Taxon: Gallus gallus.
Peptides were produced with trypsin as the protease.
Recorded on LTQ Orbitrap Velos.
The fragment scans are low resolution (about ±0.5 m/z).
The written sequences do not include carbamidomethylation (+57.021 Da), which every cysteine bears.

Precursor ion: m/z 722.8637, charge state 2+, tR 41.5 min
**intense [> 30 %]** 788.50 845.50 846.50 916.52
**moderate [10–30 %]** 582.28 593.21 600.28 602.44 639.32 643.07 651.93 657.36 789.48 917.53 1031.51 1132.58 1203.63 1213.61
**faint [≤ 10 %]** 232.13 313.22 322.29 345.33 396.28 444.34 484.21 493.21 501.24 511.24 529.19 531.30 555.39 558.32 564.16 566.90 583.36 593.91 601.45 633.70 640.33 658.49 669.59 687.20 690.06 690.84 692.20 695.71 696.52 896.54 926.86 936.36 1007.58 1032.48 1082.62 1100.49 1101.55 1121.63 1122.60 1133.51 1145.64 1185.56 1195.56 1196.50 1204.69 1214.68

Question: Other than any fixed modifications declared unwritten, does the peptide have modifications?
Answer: Modifications to report: none.

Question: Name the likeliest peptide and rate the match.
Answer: AAVATDAGPCSVIGR
P(correct): 0.99

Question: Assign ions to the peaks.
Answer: 845.50 [y(8)], 788.50 [y(7)], 916.52 [y(9)], 846.50 [y(8) isotope], 1031.51 [y(10)], 1132.58 [y(11)], 643.07 [y(13)-H2O++], 789.48 [y(7) isotope], 651.93 [y(13)++], 582.28 [b(7)-H2O], 1213.61 [b(13)], 657.36 [b(8)], 600.28 [b(7)], 1203.63 [y(12)], 639.32 [b(8)-H2O], 917.53 [y(9) isotope], 602.44 [y(12)++], 1133.51 [y(11) isotope], 345.33 [y(3)], 1032.48 [y(10) isotope], 511.24 [b(6)-H2O], 1214.68 [b(13) isotope], 531.30 [y(5)], 529.19 [b(6)], 1082.62 [b(12)-H2O], 232.13 [y(2)], 1100.49 [b(12)], 396.28 [b(5)-H2O], 1195.56 [b(13)-H2O], 640.33 [b(8)-H2O isotope], 566.90 [y(11)++], 444.34 [y(4)], 501.24 [a(6)], 313.22 [b(4)], 658.49 [b(8) isotope], 583.36 [b(7)-H2O isotope], 1204.69 [y(12) isotope], 896.54 [b(10)-H2O], 1101.55 [b(12) isotope], 1196.50 [b(13)-H2O isotope], 601.45 [b(7) isotope]

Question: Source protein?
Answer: Glutathione hydrolase (GGT2, A0A8V1A0P1), residues 146 to 160.

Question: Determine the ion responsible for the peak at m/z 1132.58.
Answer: m/z: 1132.58 | Ion: y(11) | Description: the last 11 residues (TDAGPCSVIGR), charge 1+

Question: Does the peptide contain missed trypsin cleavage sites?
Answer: No missed sites.

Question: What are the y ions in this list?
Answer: y2, y3, y4, y5, y7, y8, y9, y10, y11, y12 and y13.